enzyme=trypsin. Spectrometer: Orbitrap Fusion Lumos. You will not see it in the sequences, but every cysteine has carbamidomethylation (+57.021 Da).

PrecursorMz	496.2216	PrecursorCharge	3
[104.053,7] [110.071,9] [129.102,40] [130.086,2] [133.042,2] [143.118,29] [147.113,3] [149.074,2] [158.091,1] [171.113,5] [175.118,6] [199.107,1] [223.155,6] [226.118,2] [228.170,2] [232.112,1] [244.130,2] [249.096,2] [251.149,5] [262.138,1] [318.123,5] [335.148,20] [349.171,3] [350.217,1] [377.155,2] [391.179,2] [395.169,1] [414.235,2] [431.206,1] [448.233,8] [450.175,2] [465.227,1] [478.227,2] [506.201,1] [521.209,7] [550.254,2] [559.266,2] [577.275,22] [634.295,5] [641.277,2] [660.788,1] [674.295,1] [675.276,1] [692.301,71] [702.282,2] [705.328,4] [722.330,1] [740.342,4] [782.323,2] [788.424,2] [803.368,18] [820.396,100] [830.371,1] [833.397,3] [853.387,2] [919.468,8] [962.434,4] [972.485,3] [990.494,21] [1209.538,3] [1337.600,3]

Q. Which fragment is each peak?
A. 175.118 [y1 +R]; 335.148 [y2 +C]; 450.175 [y3 +D]; 521.209 [y4 +A]; 634.295 [y5 +L]; 705.328 [y6 +A]; 833.397 [y7 +Q]; 962.434 [y8 +E]; 550.254 [y9++ +H]; 782.323 [b6]; 158.091 [y1-NH3]; 318.123 [y2-NH3]; 1209.538 [y10-H2O]; 1337.600 [y11-H2O]; 232.112 [a2]; 104.053 [imm. M]; 110.071 [imm. H]; 133.042 [imm. C(cam)]

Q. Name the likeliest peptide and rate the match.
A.
* MQQHEQALADCR (confidence 99%)

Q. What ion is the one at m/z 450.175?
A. What appears at m/z 450.175 is y3, namely the last 3 residues (DCR), charge 1+.